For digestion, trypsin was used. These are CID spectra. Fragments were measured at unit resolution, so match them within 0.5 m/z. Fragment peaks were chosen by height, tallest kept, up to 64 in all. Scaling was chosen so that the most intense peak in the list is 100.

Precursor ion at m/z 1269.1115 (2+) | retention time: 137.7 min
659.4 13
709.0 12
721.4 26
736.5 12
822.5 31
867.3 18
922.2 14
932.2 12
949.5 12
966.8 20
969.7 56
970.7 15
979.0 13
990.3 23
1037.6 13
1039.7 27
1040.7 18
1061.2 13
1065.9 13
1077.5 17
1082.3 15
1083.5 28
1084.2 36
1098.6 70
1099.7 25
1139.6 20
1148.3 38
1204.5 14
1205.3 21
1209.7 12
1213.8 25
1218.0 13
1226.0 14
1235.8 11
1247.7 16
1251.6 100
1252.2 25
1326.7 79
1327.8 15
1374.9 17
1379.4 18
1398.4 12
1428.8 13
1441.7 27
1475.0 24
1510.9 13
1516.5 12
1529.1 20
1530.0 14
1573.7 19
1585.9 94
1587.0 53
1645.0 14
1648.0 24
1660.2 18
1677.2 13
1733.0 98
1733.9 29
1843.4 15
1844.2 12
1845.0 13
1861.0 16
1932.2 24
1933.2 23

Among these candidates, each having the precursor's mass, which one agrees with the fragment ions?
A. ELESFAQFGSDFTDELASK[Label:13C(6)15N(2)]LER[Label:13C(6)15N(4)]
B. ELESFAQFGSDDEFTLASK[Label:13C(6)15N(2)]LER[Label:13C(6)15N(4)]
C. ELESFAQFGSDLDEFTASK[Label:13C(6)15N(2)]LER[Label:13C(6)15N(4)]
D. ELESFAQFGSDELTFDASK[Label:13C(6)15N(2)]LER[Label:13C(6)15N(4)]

It's C: ELESFAQFGSDLDEFTASK[Label:13C(6)15N(2)]LER[Label:13C(6)15N(4)]. Matching the b and y ions to the spectrum gives 14 for A, 15 for B, 18 for C and 15 for D.

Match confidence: firm
Peak annotations:
mz,ion
1733.0,y15
1585.9,y14
1326.7,y11
1098.6,y9
969.7,y8
1587.0,y14 isotope
1148.3,y20 2+
822.5,y7
1733.9,y15 isotope
1441.7,y12
721.4,y6
1099.7,y9 isotope
1213.8,y10
1932.2,y17
1933.2,y17 isotope
1529.1,y13
966.8,y17 2+
867.3,y15 2+
1861.0,y16
970.7,y8 isotope
1327.8,y11 isotope
1530.0,y13 isotope
1510.9,y13-H2O
659.4,b6-H2O